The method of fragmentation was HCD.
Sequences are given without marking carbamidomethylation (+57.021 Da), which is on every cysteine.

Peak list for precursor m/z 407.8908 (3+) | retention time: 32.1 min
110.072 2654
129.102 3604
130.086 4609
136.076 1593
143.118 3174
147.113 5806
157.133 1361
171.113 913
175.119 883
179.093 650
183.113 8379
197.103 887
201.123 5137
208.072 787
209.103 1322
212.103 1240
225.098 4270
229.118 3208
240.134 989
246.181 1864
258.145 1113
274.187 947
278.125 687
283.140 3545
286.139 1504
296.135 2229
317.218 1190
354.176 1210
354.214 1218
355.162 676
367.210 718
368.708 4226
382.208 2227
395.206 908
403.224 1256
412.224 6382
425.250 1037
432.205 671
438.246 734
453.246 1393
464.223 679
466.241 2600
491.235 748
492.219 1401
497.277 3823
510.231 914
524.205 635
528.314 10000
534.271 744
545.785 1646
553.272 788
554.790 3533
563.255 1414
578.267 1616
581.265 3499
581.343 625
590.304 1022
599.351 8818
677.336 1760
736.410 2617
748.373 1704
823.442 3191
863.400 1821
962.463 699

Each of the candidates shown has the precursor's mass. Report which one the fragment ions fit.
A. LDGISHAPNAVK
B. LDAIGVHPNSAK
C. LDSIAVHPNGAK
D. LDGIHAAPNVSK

Pick A, LDGISHAPNAVK. Matched b and y fragment ions: 13 for A, 4 for B, 7 for C and 7 for D.

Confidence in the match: 99%
Fragment matches: 110.072 is Imm-H, 129.102 is y1-H2O, 130.086 is y1-NH3, 143.118 is int GI-CO, 147.113 is y1, 171.113 is int GI, 197.103 is int SH-CO, 201.123 is a2, 209.103 is int HA, 212.103 is int PN, 225.098 is int SH, 229.118 is b2, 246.181 is y2, 258.145 is a3, 278.125 is int SHA-H2O, 283.140 is int APN, 286.139 is b3, 296.135 is int SHA, 317.218 is y3, 354.176 is int APNA, 368.708 is y7 2+, 382.208 is int PNAV, 395.206 is int GISH, 412.224 is y8 2+, 497.277 is y10 2+, 528.314 is y5, 545.785 is y11-H2O 2+, 554.790 is y11 2+, 599.351 is y6, 736.410 is y7, 823.442 is y8